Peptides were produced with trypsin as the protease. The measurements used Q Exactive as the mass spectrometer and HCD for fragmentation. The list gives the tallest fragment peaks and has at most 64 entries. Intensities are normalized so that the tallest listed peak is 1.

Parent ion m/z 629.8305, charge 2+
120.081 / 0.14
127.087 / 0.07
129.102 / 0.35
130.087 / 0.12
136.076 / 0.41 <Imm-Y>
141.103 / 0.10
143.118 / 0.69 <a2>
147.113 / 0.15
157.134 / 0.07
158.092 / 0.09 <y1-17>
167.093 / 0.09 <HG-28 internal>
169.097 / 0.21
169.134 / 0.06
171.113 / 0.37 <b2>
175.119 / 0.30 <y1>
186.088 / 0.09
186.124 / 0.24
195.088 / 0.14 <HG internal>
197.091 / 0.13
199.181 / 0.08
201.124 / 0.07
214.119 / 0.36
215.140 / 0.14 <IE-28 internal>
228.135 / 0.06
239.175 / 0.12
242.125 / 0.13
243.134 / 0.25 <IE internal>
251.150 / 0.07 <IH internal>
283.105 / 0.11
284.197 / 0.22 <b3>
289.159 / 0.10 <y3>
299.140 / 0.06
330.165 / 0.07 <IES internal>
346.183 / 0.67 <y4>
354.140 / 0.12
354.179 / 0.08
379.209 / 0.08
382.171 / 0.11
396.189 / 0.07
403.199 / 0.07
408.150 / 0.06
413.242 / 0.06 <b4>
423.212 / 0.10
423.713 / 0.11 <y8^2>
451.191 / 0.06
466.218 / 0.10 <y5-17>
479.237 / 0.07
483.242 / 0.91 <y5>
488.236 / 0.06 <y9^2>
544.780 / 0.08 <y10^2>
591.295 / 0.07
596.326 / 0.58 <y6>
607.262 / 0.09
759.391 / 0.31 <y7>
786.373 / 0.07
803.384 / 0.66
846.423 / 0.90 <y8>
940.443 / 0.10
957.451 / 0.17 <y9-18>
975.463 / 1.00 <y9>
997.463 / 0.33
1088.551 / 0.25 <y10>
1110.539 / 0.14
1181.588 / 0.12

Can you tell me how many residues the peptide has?
A total of 12 residues.

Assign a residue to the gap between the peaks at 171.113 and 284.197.
The gap equals 113.084 and corresponds to leucine or isoleucine (L/I), which has a residue mass of 113.084.

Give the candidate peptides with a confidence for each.
GLIESYIHGGGR (confidence 99%)

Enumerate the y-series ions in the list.
y1, y3, y4, y5, y6, y7, y8, y9 and y10.

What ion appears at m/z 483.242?
The peak at m/z 483.242 is the ion y5, which here means the last 5 residues (HGGGR), charge 1+.

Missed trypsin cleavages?
There are none.